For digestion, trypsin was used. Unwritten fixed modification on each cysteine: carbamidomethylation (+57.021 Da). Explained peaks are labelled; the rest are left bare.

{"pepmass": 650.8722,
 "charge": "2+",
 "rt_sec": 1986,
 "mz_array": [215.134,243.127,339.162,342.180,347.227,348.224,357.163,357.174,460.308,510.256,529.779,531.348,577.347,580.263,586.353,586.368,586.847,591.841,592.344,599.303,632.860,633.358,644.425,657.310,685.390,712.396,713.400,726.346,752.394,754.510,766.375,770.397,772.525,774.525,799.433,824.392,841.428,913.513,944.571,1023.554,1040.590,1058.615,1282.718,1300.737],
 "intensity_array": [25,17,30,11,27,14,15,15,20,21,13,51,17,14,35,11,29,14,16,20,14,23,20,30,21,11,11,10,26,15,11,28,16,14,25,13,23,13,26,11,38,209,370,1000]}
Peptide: no peptide assigned